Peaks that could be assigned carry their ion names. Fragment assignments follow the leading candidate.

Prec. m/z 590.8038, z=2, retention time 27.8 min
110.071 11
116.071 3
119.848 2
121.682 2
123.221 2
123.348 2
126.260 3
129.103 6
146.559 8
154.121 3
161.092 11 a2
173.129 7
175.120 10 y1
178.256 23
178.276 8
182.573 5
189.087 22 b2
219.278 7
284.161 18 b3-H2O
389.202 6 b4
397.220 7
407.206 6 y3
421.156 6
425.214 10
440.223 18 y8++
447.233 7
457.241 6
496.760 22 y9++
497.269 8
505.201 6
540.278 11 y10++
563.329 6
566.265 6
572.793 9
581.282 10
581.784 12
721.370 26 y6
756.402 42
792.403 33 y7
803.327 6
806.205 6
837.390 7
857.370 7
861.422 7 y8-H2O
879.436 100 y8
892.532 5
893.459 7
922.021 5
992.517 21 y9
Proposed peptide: TSISAEGKTMR
How sure: confident
Elemental formula: C47H85N15O18S; Calculated monoisotopic mass: 1179.5918 Da; Precursor mass error: +1.1 ppm; Explained intensity: 53%; Bonds covered: 7 of 10; Protein match: Nucleoporin NDC1 (NDC1, Q9BTX1); Measured neutral mass: 1179.593 Da; Stretches of unproven order: E6-K8, T9-M10

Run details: Material from Homo sapiens was analysed. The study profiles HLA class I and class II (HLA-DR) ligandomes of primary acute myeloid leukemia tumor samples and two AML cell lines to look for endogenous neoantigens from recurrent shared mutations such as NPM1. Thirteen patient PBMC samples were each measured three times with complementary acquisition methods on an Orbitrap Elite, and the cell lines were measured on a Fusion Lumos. Cell lysis, HLA class I capture with W6/32 or HLA-DR capture with L243 on Protein A Sepharose, acetic acid elution, MWCO filtration, C18 StageTip desalting; nanoLC-MS/MS on in-house C18 columns, Orbitrap Elite (patients) or Fusion Lumos (cell lines). Sample conditions: clinical group: acute myeloid leukemia; extract: HLA-bound peptides (immunoprecipitation). Prep note: protease digestion skipped. The fragments were produced by HCD.